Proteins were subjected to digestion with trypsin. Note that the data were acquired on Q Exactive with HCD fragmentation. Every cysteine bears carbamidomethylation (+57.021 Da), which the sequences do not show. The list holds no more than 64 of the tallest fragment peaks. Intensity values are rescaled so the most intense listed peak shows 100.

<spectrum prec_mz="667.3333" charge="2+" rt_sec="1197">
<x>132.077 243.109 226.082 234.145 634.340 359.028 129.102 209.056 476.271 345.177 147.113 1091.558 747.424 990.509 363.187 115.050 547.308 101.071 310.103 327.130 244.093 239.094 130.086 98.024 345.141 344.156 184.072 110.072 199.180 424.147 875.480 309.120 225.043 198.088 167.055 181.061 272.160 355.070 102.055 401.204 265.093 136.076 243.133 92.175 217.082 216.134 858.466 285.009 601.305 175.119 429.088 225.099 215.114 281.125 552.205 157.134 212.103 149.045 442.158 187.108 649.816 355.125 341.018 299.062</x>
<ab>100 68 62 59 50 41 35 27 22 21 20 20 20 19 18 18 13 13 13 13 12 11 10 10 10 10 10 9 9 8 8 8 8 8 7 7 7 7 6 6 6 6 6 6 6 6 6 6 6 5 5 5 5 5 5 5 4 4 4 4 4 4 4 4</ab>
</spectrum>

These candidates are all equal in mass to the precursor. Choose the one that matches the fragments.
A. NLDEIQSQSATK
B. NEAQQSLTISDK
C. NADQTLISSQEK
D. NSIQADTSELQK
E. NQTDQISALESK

NQTDQISALESK, listed as E. For the b and y ions, the match counts are 1 for A, 2 for B, 1 for C, 1 for D and 12 for E.

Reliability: confident
Annotation: imm Q 101.071 | imm E 102.055 | y1-H2O+ 129.102 | y1-NH3+ 130.086 | y1+ 147.113 | a2+ 215.114 | y2-H2O+ 216.134 | TD internal 217.082 | b2-H2O+ 225.099 | b2-NH3+ 226.082 | y2+ 234.145 | b2+ 243.109 | LE internal 243.133 | DQ internal 244.093 | ISA internal 272.160 | b3-NH3+ 327.130 | b3+ 344.156 | QTD internal 345.141 | y3-H2O+ 345.177 | y3+ 363.187 | SALE internal 401.204 | b4-NH3+ 442.158 | y4+ 476.271 | y5+ 547.308 | y11-H2O++ 601.305 | y6+ 634.340 | y7+ 747.424 | y8+ 875.480 | y9+ 990.509 | y10+ 1091.558